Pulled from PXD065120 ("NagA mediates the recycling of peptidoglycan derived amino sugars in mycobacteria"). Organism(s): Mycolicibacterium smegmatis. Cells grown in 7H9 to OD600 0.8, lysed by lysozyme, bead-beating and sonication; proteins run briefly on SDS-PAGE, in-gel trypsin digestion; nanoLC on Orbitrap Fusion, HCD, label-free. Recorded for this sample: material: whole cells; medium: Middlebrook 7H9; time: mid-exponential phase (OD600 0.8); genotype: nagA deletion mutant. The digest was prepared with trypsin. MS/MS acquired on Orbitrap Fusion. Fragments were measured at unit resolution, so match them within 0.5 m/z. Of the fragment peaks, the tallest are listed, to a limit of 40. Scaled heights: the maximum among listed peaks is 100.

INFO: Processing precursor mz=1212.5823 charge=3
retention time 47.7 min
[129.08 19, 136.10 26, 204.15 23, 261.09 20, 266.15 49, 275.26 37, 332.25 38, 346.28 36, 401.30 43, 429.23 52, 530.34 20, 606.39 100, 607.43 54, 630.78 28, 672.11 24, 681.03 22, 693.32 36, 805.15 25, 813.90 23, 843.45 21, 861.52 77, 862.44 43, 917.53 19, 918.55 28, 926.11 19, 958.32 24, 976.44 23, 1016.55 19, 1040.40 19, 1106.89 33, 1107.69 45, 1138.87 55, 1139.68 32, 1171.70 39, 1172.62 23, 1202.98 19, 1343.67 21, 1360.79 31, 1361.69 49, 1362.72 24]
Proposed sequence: KVVHTSSGGSVYGTPPAYPTSEDM(ox)PVNPASPYAAGK (high, 90%)
Molecular formula: C160H243N41O54S | Calculated monoisotopic mass: 3634.7250 Da | Explained intensity: 54% | Bond coverage: 11 of 35 | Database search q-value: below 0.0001 | From protein: UDP-glucose 4-epimerase (MSMEG_6142, A0R5C5) | Residues the ladder does not order: K1-G13, P15-A17, Y18-M24, P25-N27, P31-Y32, G35-K36
Explained peaks: y2 (204.15) | y3 (275.26) | y4 (346.28) | y6 (606.39) | y7 (693.32) | y9 (861.52) | y12 (1171.70) | y22++ (1138.87) | b13++ (630.78) | b14 (1360.79) | b14++ (681.03) | b17++ (813.90) | b27+++ (926.11) | b28+++ (958.32) | y1-H2O (129.08) | y9-H2O (843.45) | b14-NH3 (1343.67) | b14-H2O++ (672.11) | Imm-Y (136.10) | y9 isotope (862.44) | y12 isotope (1172.62)